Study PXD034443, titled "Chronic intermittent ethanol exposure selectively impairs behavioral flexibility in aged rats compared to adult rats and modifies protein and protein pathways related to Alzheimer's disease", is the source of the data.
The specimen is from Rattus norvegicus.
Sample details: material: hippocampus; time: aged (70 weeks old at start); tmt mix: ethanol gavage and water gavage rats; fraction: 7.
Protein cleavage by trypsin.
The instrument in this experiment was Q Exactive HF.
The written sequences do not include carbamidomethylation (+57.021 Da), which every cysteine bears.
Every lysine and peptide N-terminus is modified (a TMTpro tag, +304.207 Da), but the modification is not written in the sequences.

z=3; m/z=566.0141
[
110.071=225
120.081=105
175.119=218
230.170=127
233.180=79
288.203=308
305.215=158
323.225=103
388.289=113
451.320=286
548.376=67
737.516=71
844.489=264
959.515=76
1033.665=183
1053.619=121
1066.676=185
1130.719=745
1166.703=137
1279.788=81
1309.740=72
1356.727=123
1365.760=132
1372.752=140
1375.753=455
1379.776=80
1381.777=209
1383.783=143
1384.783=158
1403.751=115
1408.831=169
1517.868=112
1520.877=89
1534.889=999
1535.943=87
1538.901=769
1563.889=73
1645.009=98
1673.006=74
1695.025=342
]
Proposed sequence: KDNSILEIR
Confidence: 99%
Competing matches: none close
Mods: only the fixed ones
Elemental formula: C62[13C]14H132N16[15N]4O22
Error: +1.7 ppm
Backbone bonds with an ion: 7 of 8
Precursor neutral mass: 1695.020 Da
Peaks accounted for:
| m/z | ion |
|---|---|
| 175.119 | y1 |
| 288.203 | y2 |
| 305.215 | whole tag |
| 737.516 | b1 |
| 844.489 | y7 |
| 959.515 | y8 |
| 1053.619 | b4 |
| 1166.703 | b5 |
| 1279.788 | b6 |
| 1408.831 | b7 |